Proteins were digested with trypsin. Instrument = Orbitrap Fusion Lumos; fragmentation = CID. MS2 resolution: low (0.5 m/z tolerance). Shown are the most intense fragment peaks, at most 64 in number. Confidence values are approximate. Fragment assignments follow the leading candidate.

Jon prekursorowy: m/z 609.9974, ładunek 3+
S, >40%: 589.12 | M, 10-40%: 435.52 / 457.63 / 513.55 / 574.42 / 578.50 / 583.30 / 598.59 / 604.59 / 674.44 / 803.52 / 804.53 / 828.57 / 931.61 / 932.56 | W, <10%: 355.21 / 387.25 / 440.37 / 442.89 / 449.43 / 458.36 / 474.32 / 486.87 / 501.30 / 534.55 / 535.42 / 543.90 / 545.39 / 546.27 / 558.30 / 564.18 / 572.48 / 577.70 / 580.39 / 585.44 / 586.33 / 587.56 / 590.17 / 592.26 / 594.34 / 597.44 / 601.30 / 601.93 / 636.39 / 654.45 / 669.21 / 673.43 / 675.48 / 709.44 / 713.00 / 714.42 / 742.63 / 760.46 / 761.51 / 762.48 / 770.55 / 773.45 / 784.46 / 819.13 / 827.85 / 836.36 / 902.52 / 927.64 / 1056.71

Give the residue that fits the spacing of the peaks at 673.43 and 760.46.
Spacing 87.03 -> serine (S), residue mass 87.03.

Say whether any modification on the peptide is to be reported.
Yes, the peptide carries a TMT 6/10/11-plex tag on the N-terminus.

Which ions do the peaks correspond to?
387.25 (y3 +VLR) | 474.32 (y4 +S) | 587.56 (y5 +L) | 674.44 (y6 +S) | 803.52 (y7 +E) | 931.61 (y8 +Q) | 578.50 (y10++ +SH) | 545.39 (b3 +(tmt)-DSI) | 673.43 (b4 +Q) | 760.46 (b5 +S) | 513.55 (b7++ +HQ) | 675.48 (y6 isotope)

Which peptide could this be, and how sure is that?
(tmt)-DSIQSHQESLSVLR
Estimated probability: 0.99

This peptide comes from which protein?
Fanconi anemia group I protein (FANCI, Q9NVI1), residues 820 to 833.

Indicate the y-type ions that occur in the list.
y3, y4, y5, y6, y7, y8 and y10.

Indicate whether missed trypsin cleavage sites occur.
No, none.

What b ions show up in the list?
b3, b4, b5 and b7.